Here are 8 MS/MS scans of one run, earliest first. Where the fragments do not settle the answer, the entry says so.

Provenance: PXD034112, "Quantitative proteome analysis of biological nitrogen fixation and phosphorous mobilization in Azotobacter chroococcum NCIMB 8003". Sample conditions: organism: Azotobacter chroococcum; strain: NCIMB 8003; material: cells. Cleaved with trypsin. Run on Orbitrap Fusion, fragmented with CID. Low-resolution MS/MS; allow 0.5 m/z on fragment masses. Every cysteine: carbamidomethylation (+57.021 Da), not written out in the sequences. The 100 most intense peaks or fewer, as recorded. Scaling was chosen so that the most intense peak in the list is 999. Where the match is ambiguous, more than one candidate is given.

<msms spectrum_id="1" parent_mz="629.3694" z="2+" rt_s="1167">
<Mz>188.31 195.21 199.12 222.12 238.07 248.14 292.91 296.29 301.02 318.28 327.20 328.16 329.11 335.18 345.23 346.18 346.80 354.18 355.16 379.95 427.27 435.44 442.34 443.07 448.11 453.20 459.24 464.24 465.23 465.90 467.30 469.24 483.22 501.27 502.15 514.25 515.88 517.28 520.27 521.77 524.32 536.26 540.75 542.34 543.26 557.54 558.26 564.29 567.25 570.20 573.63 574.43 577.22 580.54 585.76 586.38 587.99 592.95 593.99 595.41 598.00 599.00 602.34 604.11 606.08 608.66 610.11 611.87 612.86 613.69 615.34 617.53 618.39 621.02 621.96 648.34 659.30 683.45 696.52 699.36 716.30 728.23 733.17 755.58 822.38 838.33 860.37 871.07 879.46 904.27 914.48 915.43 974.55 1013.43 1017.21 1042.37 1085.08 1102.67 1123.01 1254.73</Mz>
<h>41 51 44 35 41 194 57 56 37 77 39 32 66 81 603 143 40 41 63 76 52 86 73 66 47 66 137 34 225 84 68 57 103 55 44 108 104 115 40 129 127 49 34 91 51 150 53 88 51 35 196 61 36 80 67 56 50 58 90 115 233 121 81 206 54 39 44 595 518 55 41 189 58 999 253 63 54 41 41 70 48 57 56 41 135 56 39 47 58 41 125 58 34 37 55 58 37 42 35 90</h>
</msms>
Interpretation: unidentified
Observed mass: 1256.724 Da

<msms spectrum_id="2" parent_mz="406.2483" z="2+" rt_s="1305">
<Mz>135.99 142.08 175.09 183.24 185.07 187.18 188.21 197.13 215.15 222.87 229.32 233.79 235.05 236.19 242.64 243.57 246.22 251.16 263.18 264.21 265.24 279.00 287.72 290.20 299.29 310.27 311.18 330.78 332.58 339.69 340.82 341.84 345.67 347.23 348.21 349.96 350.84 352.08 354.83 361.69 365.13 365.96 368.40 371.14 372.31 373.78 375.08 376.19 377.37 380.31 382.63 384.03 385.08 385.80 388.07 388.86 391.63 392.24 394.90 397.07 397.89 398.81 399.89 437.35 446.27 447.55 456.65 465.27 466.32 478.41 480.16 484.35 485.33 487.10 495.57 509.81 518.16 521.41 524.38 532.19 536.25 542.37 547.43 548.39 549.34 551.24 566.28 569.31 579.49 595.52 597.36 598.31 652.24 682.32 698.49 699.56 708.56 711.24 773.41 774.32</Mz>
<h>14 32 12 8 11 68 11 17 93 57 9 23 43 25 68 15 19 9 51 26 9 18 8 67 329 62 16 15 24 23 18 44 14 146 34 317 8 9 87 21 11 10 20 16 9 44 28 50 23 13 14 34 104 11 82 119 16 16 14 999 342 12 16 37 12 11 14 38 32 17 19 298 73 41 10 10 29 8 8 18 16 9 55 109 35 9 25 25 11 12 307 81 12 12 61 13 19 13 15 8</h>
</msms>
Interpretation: ITIHTAR (good)
Modifications: none
Formula: C35H62N12O10
Explained intensity: 58%
Observed mass: 810.482 Da
Annotated peaks: 187.18 is a2 | 215.15 is b2 | 242.64 is y4++ | 299.29 is y5++ | 310.27 is b3-H2O | 347.23 is y3 | 349.96 is y6++ | 397.07 is precursor-H2O++ | 437.35 is a4 | 465.27 is b4 | 484.35 is y4 | 485.33 is y4 iso1 | 548.39 is b5-H2O | 549.34 is b5-H2O iso1 | 566.28 is b5 | 597.36 is y5 | 598.31 is y5 iso1 | 698.49 is y6 | 699.56 is y6 iso1

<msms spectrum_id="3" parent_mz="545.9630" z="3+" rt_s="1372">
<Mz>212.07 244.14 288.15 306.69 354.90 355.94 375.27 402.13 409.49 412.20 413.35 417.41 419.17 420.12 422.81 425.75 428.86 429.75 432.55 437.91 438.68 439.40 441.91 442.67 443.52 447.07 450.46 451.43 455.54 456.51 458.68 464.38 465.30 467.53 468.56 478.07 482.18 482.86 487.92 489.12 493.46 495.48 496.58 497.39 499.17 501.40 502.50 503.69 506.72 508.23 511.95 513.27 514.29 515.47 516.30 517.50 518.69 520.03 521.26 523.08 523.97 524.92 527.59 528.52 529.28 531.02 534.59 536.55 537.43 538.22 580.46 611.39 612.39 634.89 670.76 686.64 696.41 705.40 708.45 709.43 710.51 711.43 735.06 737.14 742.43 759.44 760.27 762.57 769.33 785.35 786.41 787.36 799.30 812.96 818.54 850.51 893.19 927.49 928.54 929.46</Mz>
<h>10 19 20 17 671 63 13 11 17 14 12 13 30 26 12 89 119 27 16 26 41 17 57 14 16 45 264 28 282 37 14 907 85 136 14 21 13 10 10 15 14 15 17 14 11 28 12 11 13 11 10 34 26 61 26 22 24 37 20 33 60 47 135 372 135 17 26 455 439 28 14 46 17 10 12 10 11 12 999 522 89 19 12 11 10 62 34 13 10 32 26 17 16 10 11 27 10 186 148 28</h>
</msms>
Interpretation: no confident match
Observed mass: 1634.867 Da

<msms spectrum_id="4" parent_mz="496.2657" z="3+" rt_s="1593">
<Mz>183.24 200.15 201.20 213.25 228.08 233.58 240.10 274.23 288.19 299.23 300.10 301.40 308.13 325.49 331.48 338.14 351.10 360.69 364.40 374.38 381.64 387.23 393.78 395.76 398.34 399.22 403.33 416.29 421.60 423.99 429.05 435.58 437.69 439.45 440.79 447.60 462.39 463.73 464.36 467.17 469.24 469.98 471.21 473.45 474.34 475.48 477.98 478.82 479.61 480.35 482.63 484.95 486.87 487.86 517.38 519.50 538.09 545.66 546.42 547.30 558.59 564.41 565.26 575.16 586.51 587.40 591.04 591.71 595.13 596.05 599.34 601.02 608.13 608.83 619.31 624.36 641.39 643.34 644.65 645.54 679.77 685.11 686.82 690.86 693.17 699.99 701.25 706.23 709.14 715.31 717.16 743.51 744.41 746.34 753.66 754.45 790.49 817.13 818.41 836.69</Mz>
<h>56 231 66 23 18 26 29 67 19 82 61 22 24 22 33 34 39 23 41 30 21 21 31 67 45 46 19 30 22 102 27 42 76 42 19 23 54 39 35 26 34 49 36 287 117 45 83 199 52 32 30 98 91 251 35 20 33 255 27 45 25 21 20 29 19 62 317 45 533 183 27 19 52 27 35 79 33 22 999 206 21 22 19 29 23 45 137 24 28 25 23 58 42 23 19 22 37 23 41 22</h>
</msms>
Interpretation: AQVVGADERETGVR (fair)
Observed mass: 1485.775 Da
Annotated peaks: 200.15 is b2 | 274.23 is y2 | 299.23 is b3 | 398.34 is b4 | 423.99 is y7++ | 545.66 is y10++ | 595.13 is y11++ | 641.39 is b7 | 644.65 is y12++

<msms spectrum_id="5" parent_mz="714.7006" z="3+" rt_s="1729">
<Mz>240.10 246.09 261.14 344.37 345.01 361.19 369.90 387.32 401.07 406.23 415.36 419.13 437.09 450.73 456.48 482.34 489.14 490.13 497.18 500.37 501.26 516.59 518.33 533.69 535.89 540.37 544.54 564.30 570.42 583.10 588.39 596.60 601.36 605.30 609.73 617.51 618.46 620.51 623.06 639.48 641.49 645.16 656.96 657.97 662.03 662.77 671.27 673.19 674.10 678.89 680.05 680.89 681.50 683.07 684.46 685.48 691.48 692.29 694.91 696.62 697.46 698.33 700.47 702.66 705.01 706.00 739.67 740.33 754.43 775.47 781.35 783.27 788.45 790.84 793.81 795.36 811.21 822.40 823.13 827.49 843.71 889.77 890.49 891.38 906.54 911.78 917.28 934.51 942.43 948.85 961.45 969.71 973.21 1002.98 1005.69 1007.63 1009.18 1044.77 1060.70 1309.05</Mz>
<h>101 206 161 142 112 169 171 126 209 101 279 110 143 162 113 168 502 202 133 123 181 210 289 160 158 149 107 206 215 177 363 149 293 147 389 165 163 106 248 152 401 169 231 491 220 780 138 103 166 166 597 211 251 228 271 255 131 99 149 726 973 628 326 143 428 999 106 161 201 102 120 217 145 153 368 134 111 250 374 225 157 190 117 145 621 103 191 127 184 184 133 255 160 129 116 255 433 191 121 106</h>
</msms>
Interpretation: KEQLGPEGYSELGHKGGEAR (good)
Modifications: none
Formula: C91H144N28O32
Explained intensity: 13%
Observed mass: 2141.080 Da
Annotated peaks: 240.10 is b2-H2O | 246.09 is y2 | 489.14 is y5 | 490.13 is y5 iso1 | 609.73 is b11++ | 617.51 is y6 | 694.91 is b13++ | 754.43 is y7 | 793.81 is y15++ | 822.40 is y16++ or b8-NH3 | 827.49 is b15++ | 1007.63 is y19++

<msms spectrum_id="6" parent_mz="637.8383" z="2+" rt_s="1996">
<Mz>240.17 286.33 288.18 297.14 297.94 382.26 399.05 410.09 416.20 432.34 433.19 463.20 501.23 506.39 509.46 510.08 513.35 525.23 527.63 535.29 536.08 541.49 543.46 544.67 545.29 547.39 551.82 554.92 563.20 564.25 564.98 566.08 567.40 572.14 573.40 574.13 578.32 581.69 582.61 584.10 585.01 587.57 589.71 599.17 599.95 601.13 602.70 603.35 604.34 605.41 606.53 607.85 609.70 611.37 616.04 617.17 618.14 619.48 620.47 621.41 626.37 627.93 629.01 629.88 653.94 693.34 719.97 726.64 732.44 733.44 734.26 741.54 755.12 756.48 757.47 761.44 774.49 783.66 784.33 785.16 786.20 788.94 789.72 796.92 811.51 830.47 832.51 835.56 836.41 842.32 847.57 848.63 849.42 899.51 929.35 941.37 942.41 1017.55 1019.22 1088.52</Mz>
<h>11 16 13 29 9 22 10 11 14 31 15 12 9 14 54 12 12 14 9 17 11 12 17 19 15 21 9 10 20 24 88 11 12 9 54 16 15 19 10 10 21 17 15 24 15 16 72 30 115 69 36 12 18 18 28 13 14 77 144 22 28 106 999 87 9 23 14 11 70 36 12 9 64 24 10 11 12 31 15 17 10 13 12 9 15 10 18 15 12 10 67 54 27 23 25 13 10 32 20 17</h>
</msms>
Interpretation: EQGLDKGMQLR (firm)
Modifications: none
Formula: C52H91N17O18S
Explained intensity: 42%
Observed mass: 1273.662 Da
Annotated peaks: 297.14 is b3-H2O | 509.46 is y9++ | 547.39 is y4 | 573.40 is y10++ | 604.34 is y5 | 629.01 is precursor-H2O++ | 732.44 is y6 | 733.44 is y6 iso1 | 847.57 is y7 | 1017.55 is y9

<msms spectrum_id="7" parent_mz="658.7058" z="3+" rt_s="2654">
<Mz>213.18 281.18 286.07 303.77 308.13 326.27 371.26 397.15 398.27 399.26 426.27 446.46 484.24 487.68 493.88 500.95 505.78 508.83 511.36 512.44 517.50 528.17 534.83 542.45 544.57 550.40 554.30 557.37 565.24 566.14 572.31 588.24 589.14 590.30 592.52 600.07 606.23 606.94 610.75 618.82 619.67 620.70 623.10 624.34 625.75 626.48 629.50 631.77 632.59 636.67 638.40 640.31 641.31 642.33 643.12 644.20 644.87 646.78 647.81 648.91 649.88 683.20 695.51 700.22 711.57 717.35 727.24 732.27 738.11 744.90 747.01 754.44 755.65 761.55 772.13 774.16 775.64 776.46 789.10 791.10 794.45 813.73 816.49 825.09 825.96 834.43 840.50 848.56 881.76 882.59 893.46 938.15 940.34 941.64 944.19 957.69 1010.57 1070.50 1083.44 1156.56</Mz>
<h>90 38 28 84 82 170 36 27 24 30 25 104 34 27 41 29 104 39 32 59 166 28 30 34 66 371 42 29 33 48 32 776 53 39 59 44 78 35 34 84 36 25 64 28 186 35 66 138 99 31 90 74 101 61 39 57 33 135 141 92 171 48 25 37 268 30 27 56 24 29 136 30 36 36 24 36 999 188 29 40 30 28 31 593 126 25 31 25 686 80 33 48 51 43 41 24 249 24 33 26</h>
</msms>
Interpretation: VLLVGAGKESELGDRQFR (good)
Modifications: none
Formula: C86H144N26O27
Explained intensity: 51%
Observed mass: 1973.096 Da
Annotated peaks: 213.18 is b2 | 303.77 is y4++ | 308.13 is b3-H2O | 326.27 is b3 | 446.46 is y7++ | 517.50 is y14+++ | 550.40 is y15+++ | 588.24 is y16+++ or y4-H2O | 625.75 is y17+++ | 711.57 is y12++ | 747.01 is y13++ | 775.64 is y14++ | 825.09 is y15++ | 881.76 is y16++

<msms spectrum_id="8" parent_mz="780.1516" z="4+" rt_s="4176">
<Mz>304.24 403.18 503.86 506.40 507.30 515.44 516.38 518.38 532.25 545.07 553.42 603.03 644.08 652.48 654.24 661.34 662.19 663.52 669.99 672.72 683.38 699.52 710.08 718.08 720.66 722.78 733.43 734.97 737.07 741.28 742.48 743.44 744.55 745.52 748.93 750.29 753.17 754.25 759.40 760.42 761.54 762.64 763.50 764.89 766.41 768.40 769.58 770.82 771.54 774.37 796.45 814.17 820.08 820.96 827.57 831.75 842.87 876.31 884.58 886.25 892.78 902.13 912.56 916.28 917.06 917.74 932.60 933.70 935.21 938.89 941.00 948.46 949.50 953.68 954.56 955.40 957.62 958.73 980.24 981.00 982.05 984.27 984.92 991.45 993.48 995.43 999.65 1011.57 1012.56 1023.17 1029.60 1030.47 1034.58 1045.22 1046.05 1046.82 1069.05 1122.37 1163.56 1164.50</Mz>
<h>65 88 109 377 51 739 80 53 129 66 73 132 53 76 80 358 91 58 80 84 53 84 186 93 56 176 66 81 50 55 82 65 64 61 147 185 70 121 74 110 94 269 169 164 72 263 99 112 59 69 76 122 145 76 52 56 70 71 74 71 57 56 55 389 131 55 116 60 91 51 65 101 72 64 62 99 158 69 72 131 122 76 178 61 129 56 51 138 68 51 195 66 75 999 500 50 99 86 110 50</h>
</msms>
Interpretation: LQCPHDLAVVAGATHLFEEPGTLEEVER (good)
Modifications: only the fixed ones
Formula: C136H213N37O45S
Explained intensity: 36%
Observed mass: 3116.577 Da
Annotated peaks: 304.24 is y2 | 403.18 is y3 | 515.44 is y9++ | 532.25 is y4 | 603.03 is b11++ | 654.24 is b18+++ | 661.34 is y5 | 662.19 is y5 iso1 | 820.08 is b23+++ | 916.28 is b17++ | 932.60 is y8 | 933.70 is y8 iso1 | 957.62 is y17++ | 993.48 is y18++ | 1011.57 is y9-H2O | 1029.60 is y9 | 1030.47 is y9 iso1 | 1034.58 is b9 | 1045.22 is b19++ | 1122.37 is b21++ | 1163.56 is b22-H2O++